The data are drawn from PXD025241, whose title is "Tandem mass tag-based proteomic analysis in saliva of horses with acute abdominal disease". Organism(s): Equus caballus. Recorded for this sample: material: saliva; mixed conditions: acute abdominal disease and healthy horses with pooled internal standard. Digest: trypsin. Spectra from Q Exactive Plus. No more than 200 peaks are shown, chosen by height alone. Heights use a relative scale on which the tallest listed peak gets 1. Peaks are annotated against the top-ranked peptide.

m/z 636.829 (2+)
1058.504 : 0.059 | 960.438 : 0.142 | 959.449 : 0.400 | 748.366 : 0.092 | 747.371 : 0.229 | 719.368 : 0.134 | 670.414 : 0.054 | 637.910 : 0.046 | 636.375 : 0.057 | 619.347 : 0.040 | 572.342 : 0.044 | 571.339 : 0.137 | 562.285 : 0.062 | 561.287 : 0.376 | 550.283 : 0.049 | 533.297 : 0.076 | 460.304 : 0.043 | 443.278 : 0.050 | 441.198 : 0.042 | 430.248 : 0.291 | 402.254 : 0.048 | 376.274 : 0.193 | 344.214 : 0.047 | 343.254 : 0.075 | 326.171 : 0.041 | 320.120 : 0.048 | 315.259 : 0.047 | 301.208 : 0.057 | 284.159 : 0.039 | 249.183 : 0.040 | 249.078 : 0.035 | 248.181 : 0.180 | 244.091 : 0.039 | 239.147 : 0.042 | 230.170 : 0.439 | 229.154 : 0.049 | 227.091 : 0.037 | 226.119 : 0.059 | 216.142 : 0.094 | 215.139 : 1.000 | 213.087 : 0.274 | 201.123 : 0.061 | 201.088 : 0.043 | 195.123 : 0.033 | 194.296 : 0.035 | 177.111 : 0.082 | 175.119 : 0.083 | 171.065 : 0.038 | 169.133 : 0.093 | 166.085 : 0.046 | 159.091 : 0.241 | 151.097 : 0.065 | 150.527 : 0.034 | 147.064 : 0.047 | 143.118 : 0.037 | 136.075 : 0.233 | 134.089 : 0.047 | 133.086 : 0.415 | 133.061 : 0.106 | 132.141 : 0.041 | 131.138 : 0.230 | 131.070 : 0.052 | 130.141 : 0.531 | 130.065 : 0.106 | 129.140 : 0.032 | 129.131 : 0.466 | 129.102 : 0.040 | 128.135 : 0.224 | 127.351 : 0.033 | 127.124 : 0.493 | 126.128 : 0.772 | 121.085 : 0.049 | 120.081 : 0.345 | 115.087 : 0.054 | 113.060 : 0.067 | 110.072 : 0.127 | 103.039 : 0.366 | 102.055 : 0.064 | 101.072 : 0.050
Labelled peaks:
215.14 y2 +PV
301.21 b1 +(tmt)-A
430.25 b2 +E
561.29 b3 +M
747.37 b4 +W
959.45 b6 +PD
1058.50 b7 +V
402.25 a2
533.30 a3
102.06 imm. E
159.09 imm. W
230.17 tag ion
126.13 reporter ion
127.12 reporter ion
128.14 reporter ion
129.13 reporter ion
129.14 reporter ion
130.14 reporter ion
131.14 reporter ion
132.14 reporter ion isotope
216.14 y2 isotope
562.29 b3 isotope
Proposed sequence: (tmt)-AEMWPDVPV, probability 98%
Mods: a TMT 6/10/11-plex tag on the N-terminus | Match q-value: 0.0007 | From protein: Mucin 5AC, oligomeric mucus/gel-forming (A0A9L0SP35) | Position in protein: 342-350 | Organism: Equus caballus | Precursor neutral mass: 1271.643 Da | Peptide ends: one end was not made by the enzyme | Order not shown by the fragments: P5-D6, P8-V9